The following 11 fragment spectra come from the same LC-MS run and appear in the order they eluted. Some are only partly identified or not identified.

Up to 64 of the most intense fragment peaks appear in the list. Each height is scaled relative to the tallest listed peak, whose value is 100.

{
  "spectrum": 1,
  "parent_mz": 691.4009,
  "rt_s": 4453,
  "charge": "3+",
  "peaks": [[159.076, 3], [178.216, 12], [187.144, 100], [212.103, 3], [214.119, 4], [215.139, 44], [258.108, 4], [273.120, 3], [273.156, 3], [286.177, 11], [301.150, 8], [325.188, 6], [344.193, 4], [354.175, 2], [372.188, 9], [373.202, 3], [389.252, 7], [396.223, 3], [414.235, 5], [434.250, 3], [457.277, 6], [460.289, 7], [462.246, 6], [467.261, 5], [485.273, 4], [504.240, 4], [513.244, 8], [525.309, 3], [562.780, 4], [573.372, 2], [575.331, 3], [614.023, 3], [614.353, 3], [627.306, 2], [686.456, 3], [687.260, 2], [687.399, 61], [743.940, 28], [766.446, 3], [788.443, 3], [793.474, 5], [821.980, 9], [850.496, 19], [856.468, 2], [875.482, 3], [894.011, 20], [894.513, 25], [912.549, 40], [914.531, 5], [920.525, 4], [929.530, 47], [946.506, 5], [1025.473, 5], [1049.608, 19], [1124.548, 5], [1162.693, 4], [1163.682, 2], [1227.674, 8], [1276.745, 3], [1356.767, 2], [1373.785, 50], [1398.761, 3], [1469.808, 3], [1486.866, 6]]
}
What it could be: {"TIASGGVLPNIHPELLAK(gg)K": "95%"}
Matched peaks: AS internal 159.076, a2 187.144, PN internal 212.103, GGV internal 214.119, b2 215.139, ASGG internal 273.120, b3 286.177, SGGV internal 301.150, LPN internal 325.188, y2 389.252, y3 460.289, PNIH internal 462.246, y8 2+ 525.309, y4 573.372, y5 686.456, y11 2+ 687.399, y12 2+ 743.940, PELLAK(gg) internal 766.446, y13 2+ 793.474, y14 2+ 821.980, y15 2+ 850.496, y16 2+ 894.011, y16 2+ isotope 894.513, y7 912.549, y17-H2O 2+ 920.525, y17 2+ 929.530, y8 1049.608, y9 1162.693, y10 1276.745, y11-NH3 1356.767, y11 1373.785, y12 1486.866

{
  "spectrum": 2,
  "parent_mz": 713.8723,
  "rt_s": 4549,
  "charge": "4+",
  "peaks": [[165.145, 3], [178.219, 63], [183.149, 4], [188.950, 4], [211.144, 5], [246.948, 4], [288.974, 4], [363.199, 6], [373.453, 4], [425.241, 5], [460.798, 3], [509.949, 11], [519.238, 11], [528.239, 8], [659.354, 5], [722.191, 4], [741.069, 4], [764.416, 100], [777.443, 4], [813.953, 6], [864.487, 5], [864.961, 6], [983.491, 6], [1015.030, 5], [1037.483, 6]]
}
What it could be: {"GLPLVDDGGWNTVPISK(gg)GSRPIDTSR as its M+1 isotope": "50%", "GLPLVDDGGWN(deam)TVPISK(gg)GSRPIDTSR": "10%", "something unlisted": "40%"}
Matched peaks, assuming the first: LP-CO internal 183.149, LP internal 211.144, y3 363.199, PLVD internal 425.241, y13 3+ 509.949, y11 2+ 659.354, y13 2+ 764.416, y14 2+ 813.953, y15 2+ 864.487

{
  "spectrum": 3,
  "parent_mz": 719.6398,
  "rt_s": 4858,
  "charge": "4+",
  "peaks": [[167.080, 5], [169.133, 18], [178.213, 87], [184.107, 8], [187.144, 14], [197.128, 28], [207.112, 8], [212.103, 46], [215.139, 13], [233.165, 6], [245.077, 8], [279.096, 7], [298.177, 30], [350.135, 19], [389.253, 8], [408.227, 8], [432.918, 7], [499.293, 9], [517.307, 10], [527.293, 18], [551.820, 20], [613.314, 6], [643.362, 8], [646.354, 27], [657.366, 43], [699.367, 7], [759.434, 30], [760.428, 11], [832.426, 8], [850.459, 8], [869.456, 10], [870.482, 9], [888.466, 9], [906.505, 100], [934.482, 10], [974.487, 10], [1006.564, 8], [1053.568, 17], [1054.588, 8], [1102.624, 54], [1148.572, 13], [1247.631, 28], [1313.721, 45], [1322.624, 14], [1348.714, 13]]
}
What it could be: {"LTTPVFGK(gg)GVAYDVPNPVFLEQK(gg)K": "35%", "something unlisted": "65%"}
Matched peaks: PN-CO internal 184.107, a2 187.144, b2-H2O 197.128, PN internal 212.103, b2 215.139, YD internal 279.096, b3-H2O 298.177, AYD internal 350.135, y2 389.253, VPNP internal 408.227, y3 517.307, y8 2+ 551.820, y4 646.354, y10 2+ 657.366, y5 759.434, y6 906.505, y8 1102.624, y10 1313.721, b12 1348.714

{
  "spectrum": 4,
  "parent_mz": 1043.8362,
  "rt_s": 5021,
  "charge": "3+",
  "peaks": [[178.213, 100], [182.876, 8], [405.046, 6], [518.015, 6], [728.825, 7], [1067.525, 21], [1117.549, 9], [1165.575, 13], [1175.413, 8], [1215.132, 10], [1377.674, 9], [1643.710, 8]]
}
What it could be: {"QTFYC(cam)VPVPGESTWVK(gg)EAYVNANQAR as its M+1 isotope": "60%", "something unlisted": "40%"}
Matched peaks: y18 2+ 1067.525, y10-H2O 1117.549, y20 2+ 1165.575, y21 2+ 1215.132, y11 1377.674

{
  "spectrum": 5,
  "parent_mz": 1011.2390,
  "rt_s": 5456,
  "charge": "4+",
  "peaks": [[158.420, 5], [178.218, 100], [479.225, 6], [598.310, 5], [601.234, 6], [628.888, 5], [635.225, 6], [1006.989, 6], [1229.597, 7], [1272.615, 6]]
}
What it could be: {"FEDENFILK(gg)HTGPGILSMANAGPNTNGSQFFIC(cam)TAK as its M+1 isotope": "55%", "something unlisted": "45%"}
Matched peaks: y4 479.225, b5 635.225, b17 2+ 1006.989, y11 1272.615

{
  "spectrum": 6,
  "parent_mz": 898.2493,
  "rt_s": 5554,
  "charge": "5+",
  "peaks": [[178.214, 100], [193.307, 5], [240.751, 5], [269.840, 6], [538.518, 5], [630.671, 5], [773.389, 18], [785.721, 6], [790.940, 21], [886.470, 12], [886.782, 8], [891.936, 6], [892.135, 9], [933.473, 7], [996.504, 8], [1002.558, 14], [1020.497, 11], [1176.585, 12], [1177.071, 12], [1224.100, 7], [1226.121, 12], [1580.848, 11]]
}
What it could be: {"LGLHQQGSEPSYLDRTEQLQAVLC(cam)STMEK(gg)SVLGGQDQLR as its M+1 isotope": "60%", "something unlisted": "40%"}
Matched peaks: y7 773.389, y8 886.470, b16 2+ 891.936, b18 2+ 1020.497, b21 2+ 1176.585, y21 2+ 1224.100, b22 2+ 1226.121

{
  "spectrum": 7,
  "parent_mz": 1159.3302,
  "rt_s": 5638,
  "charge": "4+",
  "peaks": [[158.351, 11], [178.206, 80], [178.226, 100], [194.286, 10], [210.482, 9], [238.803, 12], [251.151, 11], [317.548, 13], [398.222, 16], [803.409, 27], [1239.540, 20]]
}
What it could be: {"IHFPLATYAPVISAEK(gg)AYHEQLTVAEITNAC(cam)FEPANQM(ox)VK as its M+2 isotope": "60%", "something unlisted": "40%"}
Matched peaks: b2 251.151, b3 398.222, y7 803.409, y10 1239.540

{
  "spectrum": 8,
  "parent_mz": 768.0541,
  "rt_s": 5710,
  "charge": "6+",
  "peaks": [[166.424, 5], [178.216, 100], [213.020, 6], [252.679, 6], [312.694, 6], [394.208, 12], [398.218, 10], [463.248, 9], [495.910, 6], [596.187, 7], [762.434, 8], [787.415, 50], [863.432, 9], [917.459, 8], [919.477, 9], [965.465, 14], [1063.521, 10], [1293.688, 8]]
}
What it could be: {"IHFPLATYAPVISAEK(gg)AYHEQLSVAEITNAC(cam)FEPANQMVK as its M+1 isotope": "60%", "something unlisted": "40%"}
Matched peaks: y7 2+ 394.208, b3 398.218, b8-H2O 2+ 463.248, b7-H2O 762.434, y7 787.415, y9 1063.521

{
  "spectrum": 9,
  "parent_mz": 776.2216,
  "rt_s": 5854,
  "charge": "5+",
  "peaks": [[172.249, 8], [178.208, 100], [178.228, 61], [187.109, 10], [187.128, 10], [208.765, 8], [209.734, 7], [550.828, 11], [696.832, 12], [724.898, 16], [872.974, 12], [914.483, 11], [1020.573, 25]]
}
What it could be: {"SVVLMSHLGRPDGVPMPDK(gg)YSLEPVAVELKSLLGK as its M+1 isotope": "30%", "SVVLMSHLGRPDGVPMPDKYSLEPVAVELK(gg)SLLGK as its M+1 isotope": "25%", "SVVLMSHLGRPDGVPMPDKYSLEPVAVELKSLLGK(gg) as its M+1 isotope": "5%", "something unlisted": "40%"}
Matched peaks, assuming the first: b2 187.109, b14 2+ 724.898

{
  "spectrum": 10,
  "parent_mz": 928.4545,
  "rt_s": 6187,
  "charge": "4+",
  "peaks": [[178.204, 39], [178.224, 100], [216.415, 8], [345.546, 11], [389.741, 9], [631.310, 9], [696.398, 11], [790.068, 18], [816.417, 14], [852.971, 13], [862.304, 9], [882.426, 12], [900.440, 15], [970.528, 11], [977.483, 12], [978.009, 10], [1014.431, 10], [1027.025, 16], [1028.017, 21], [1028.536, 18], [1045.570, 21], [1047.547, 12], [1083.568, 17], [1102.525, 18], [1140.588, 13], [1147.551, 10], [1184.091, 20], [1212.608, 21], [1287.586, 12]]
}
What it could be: {"HYGIGWVSMANAGPDTN(deam)GSQFFITLTKPTWLDGK": "55%", "something unlisted": "45%"}
Matched peaks: y7 816.417, b8-H2O 882.426, b8 900.440, b20-NH3 2+ 1014.431, y9-NH3 1028.536, y9 1045.570, b10 1102.525, y21 2+ 1184.091, y22 2+ 1212.608, b12 1287.586

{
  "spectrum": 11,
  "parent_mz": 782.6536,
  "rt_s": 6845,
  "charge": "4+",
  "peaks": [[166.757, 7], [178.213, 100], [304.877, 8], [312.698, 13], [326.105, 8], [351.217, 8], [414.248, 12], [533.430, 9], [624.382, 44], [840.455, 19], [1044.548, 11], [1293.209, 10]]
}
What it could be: {"QLDSYK(gg)N(deam)GFLNLALPFFGFSEPLAAPR": "45%", "QLDSYK(gg)NGFLN(deam)LALPFFGFSEPLAAPR": "10%", "something unlisted": "45%"}
Matched peaks, assuming the first: y6 2+ 312.698, y4 414.248, y6 624.382, y8 840.455, y10 1044.548

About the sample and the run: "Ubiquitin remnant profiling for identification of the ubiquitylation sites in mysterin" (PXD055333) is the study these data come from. Organism: Homo sapiens. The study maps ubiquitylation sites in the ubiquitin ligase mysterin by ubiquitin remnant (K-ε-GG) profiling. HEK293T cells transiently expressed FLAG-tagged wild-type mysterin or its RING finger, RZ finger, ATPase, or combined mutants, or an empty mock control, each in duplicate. Digested with trypsin. Measured on Orbitrap Fusion Lumos (HCD).